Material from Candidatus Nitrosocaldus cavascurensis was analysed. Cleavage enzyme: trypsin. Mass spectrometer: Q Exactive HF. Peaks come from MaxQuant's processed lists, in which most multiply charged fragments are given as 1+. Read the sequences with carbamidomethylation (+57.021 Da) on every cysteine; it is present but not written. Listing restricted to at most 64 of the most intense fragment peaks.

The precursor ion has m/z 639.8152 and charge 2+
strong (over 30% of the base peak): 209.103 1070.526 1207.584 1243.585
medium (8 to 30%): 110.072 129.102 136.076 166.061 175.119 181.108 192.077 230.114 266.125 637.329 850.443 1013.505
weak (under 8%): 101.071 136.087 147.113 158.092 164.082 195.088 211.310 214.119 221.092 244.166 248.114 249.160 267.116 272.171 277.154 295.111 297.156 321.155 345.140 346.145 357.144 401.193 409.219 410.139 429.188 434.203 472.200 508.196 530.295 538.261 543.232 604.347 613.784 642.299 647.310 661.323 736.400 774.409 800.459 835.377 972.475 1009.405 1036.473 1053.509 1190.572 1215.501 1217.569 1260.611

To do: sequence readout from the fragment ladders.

Precursor m/z = 639.8152, charge = 2+, neutral mass = 1277.616 Da.

y ladder from the C-terminus, baseline water + proton = 19.018:
y1 175.119: +156.101 = R
y3 409.219: +234.100 = a gap that may be A + Y, or F + S, or H + P (this step gives no order)
y4 538.261: +129.042 = E
y5 637.329: +99.068 = V
y6 736.400: +99.071 = V
y7 850.443: +114.043 = N
y8 1013.505: +163.062 = Y
y9 1070.526: +57.021 = G
y10 1207.584: +137.058 = H
From the end of the y ladder to the whole peptide (MH+): 71.04 = A

Beginning at a proton (1.007), read the b ions from the N-terminus:
b2 209.103: +208.096 = a gap that may be A + H (this step gives no order)
b3 266.125: +57.022 = G
b4 429.188: +163.063 = Y
b5 543.232: +114.044 = N
b6 642.299: +99.067 = V

Sequence with mass gaps: AHGYNVVE[gap 234.100]R.

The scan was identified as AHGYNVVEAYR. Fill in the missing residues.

234.100 Da is AY, whose residues add up to 234.100.
Its calculated mass is 1277.615 Da, and the precursor gives 1277.616.

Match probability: 99%
Peak assignments: 1070.53 y9; 209.10 b2; 1207.58 y10; 181.11 a2; 850.44 y7; 266.13 b3; 1013.51 y8; 110.07 imm. H; 136.08 imm. Y; 637.33 y5; 175.12 y1; 409.22 y3; 736.40 y6; 195.09 HG internal; 538.26 y4; 401.19 a4; 429.19 b4; 321.16 y2-NH3; 248.11 b3-H2O; 642.30 b6; 543.23 b5; 214.12 NV internal; 221.09 GY internal; 1053.51 y9-NH3; 434.20 GYNV internal; 158.09 y1-NH3